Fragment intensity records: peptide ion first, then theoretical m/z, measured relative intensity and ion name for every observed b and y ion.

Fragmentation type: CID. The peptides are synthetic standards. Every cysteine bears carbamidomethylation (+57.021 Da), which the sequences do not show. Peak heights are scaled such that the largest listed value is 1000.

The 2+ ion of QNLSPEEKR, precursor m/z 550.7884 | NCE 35
175.1190,500 y1
243.1088,250 b2
303.2139,750 y2
356.1928,500 b3
432.2565,250 y3
658.3519,1000 y5
745.3839,1000 y6
858.4680,500 y7
926.4578,500 b8

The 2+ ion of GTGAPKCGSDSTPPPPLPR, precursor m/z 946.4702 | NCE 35
272.1717,10 y2
385.2558,20 y3
482.3085,20 y4
512.2827,20 b6
579.3613,100 y5
672.3134,40 b7
676.4141,170 y6
690.8325,30 y13^2
729.3348,20 b8
754.3459,50 b16^2
773.4669,1000 y7
803.4063,890 y15^2
816.3669,30 b9
838.9249,120 y16^2
859.4143,30 b18^2
867.4356,150 y17^2
874.5145,130 y8
917.9595,50 y18^2
931.3938,260 b10
961.5466,400 y9
1018.4258,30 b11
1076.5735,70 y10
1119.4735,290 b12
1163.6055,70 y11
1216.5262,50 b13
1220.6270,250 y12
1313.5791,30 b14
1380.6576,240 y13
1410.6318,20 b15
1508.7526,20 y14
1605.8053,170 y15
1620.7687,60 b17

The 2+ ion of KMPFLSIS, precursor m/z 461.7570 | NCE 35
219.1339,118 y2
252.6356,39 b4^2
260.1427,255 b2
306.1660,294 y3
352.6936,39 b6^2
357.1955,59 b3
409.2357,471 b7^2
419.2500,216 y4
504.2639,118 b4
566.3184,98 y5
617.3480,667 b5
663.3712,608 y6
704.3800,392 b6
794.4117,39 y7
817.4641,1000 b7

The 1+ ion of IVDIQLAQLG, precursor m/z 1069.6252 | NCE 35
441.2708,20 b4
569.3293,30 b5
629.3617,10 y6
682.4134,50 b6
753.4505,130 b7
857.4727,10 y8
881.5091,330 b8
994.5931,1000 b9

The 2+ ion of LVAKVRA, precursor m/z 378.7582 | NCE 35
213.1598,240 b2
237.1634,10 y4^2
246.1561,30 y2
272.6819,340 y5^2
284.1969,30 b3
322.2161,210 y6^2
334.2343,70 b6^2
345.2245,170 y3
473.3195,140 y4
511.3603,10 b5
544.3566,1000 y5
643.4250,40 y6

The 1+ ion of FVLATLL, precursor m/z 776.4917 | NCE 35
360.2282,42 b3
417.2708,32 y4
431.2653,63 b4
530.3548,74 y5
532.3130,211 b5
645.3970,1000 b6

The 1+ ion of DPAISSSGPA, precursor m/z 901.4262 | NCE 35
284.1241,40 b3
331.1612,20 y4
397.2082,120 b4
418.1932,20 y5
484.2402,200 b5
505.2253,270 y6
571.2722,110 b6
618.3093,130 y7
658.3043,300 b7
689.3464,20 y8
715.3257,1000 b8
786.3992,120 y9
812.3785,40 b9

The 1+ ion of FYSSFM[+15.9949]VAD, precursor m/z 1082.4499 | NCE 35
451.1857,110 y4
598.2542,90 y5
632.2715,40 b5
685.2861,70 y6
772.3182,210 y7
779.3069,240 b6
878.3753,920 b7
935.3815,30 y8
949.4124,1000 b8

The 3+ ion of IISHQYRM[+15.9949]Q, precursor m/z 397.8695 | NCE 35
225.6101,10 y3^2
227.1754,80 b2
371.6978,20 b6^2
451.2664,30 b4
483.2165,1000 y7^2
539.7585,300 y8^2
741.3348,10 y5

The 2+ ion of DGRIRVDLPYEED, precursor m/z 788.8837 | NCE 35
406.7223,20 b7^2
593.3224,10 b10^2
598.3420,10 b5
652.2460,120 y5
657.8437,160 b11^2
697.4104,80 b6
702.8595,10 y11^2
722.3650,190 b12^2
731.3702,1000 y12^2
765.3301,300 y6
812.4373,90 b7
925.5214,40 b8
1248.6107,10 y10

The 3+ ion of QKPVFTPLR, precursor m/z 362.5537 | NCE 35
193.1315,60 y3^2
243.6554,50 y4^2
300.6788,50 b5^2
317.1896,20 y5^2
351.2027,1000 b6^2
354.2136,20 b3
385.2558,250 y3
486.3035,60 y4
600.3504,10 b5
701.3981,10 b6

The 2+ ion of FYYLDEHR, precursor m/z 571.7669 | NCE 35
175.1190,30 y1
311.1390,300 b2
312.1779,160 y2
416.7010,360 y6^2
441.2205,140 y3
474.2024,200 b3
498.2327,180 y7^2
556.2474,430 y4
587.2864,20 b4
669.3315,490 y5
702.3134,40 b5
831.3560,20 b6
832.3948,1000 y6
968.4149,40 b7
995.4581,40 y7

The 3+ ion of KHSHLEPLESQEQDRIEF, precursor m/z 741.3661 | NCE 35
295.1288,28 y2
340.1741,14 y5^2
366.6930,28 b6^2
471.7614,56 b8^2
490.2521,14 b4
536.2827,194 b9^2
564.3140,56 y4
576.2700,56 y9^2
579.7988,97 b10^2
603.3362,42 b5
643.8280,292 b11^2
679.3409,83 y5
708.3493,250 b12^2
732.3787,181 b6
772.3786,139 b13^2
807.3995,125 y6
810.3810,42 y13^2
829.8921,83 b14^2
907.9426,250 b15^2
935.4525,42 y15^2
936.4421,167 y7
942.5156,42 b8
964.4847,1000 b16^2
978.9685,97 y16^2
1029.0060,833 b17^2
1047.4979,181 y17^2
1064.5007,28 y8
1071.5582,56 b9
1151.5327,69 y9
1158.5902,14 b10
1280.5753,28 y10

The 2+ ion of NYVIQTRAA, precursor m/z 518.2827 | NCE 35
161.0921,40 y2
278.1135,390 b2
317.1932,80 y3
330.1954,20 y6^2
377.1819,680 b3
379.7296,30 y7^2
418.2408,220 y4
438.2403,260 b7^2
461.2613,60 y8^2
473.7589,660 b8^2
490.2660,310 b4
546.2994,390 y5
618.3246,80 b5
659.3835,1000 y6
719.3723,60 b6
758.4519,780 y7
875.4734,220 b7